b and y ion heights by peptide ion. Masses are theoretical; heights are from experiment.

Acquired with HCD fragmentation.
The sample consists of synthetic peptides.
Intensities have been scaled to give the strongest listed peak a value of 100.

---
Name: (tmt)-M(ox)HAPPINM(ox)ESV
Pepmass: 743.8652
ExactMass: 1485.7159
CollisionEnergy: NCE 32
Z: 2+
mz: [118.0863,205.1183,334.1609,377.2056,390.2072,446.7492,481.1963,503.7707,514.2645,577.2884,585.3016,595.2392,641.8097,682.3544,685.3257,805.3760,892.4912,902.4288,973.4659,1006.5342]
intensity: [1,4,1,6,2,10,5,34,21,29,100,6,28,8,12,4,20,31,2,9]
ann: ["y1","y2","y3","b1","b5 2+","b6 2+","y4","b7 2+","b2","b8 2+","b3","y5","b9 2+","b4","b10 2+","y7","b6","y8","y9","b7"]

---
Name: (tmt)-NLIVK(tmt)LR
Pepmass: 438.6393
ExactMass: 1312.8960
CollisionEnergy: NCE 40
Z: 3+
mz: [175.1190,288.2030,323.2341,344.2131,457.2972,485.8524,513.8574,570.3813,645.4609,669.4497,744.5293,857.6134,970.6974]
intensity: [100,10,6,84,97,10,32,68,8,29,17,11,6]
ann: ["y1","y2","y3 2+","b1","b2","y6 2+","b5 2+","b3","y3","b4","y4","y5","y6"]

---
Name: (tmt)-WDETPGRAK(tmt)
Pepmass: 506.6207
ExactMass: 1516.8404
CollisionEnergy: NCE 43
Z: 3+
mz: [302.2106,376.2757,379.2477,416.2495,429.7716,447.3128,494.2929,531.2765,536.2747,551.8063,660.3190,660.4354,757.4882,761.3668,858.5359,915.4410,987.5784,1102.6053]
intensity: [2,53,28,20,33,62,52,100,9,16,56,3,9,23,3,3,3,5]
ann: ["y3 2+","y1","y5 2+","b1","y6 2+","y2","y7 2+","b2","b7 2+","y8 2+","b3","y4","y5","b4","y6","b6","y7","y8"]

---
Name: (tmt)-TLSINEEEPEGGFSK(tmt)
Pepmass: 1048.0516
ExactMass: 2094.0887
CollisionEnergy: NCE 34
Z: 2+
mz: [331.2179,376.2757,444.3019,463.3078,531.3340,610.3762,644.4180,667.3976,724.4191,758.4610,853.4617,887.5035,950.5145,1016.5461,1079.5570,1145.5887,1208.5996,1337.6422,1451.6852,1564.7693,1651.8013]
intensity: [44,53,40,28,61,9,25,14,35,22,3,21,100,49,17,41,12,10,15,4,7]
ann: ["b1","y1","b2","y2","b3","y3","b4","y4","y5","b5","y6","b6","y7","b7","y8","b8","y9","y10","y11","y12","y13"]

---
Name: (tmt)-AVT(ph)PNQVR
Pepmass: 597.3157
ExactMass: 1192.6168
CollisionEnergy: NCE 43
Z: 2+
mz: [175.1190,274.1874,301.2073,307.1745,400.2757,402.2459,516.2889,581.2897,613.3416,792.3854]
intensity: [68,11,71,1,39,8,5,2,100,2]
ann: ["y1","y2","b1","y5 2+","b2","y3","y4","b3","y5","b5"]

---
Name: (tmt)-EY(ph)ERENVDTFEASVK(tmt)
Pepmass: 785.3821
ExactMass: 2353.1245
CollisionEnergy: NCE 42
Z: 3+
mz: [359.2128,376.2757,444.1967,475.3441,562.3762,565.7395,602.2424,615.2737,633.4133,672.7872,762.4559,861.3665,909.5243,1010.5720,1344.5670]
intensity: [19,100,14,23,37,10,11,6,36,35,18,8,8,10,4]
ann: ["b1","y1","b4 2+","y2","y3","b6 2+","b2","b7 2+","y4","b8 2+","y5","b11 2+","y6","y7","b8"]

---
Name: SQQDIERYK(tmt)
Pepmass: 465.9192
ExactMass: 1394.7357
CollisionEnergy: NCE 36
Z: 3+
mz: [216.0979,348.2237,376.2757,412.7450,469.2870,526.8005,539.3391,590.8298,654.8591]
intensity: [25,20,24,22,54,49,21,100,2]
ann: ["b2","y3 2+","y1","y4 2+","y5 2+","y6 2+","y2","y7 2+","y8 2+"]

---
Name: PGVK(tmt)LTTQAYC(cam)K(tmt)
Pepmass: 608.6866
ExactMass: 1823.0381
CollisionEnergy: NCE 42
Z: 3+
mz: [155.0815,254.1499,268.6568,306.2076,350.1885,362.7496,376.2757,413.2734,527.8265,536.3064,611.4078,699.3697,724.4919,770.4068,785.9550,825.5396,863.9999,898.4654,999.5131,1100.5608]
intensity: [63,15,4,92,3,11,76,4,4,100,36,59,15,52,6,4,4,12,19,5]
ann: ["b2","b3","y2 2+","b4 2+","y3 2+","b5 2+","y1","b6 2+","b8 2+","y2","b4","y3","b5","y4","y9 2+","b6","y11 2+","y5","y6","y7"]

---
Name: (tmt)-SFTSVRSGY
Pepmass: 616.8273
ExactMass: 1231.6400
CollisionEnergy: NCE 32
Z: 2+
mz: [182.0812,239.1026,317.2022,326.1347,454.2636,464.2707,482.2358,497.7796,526.2903,565.3184,581.3042,652.3503,668.3362,751.4188,769.3839,916.4523]
intensity: [42,30,34,13,77,21,7,13,26,36,9,100,17,51,29,51]
ann: ["y1","y2","b1","y3","b6 2+","b2","y4","b7 2+","b8 2+","b3","y5","b4","y6","b5","y7","y8"]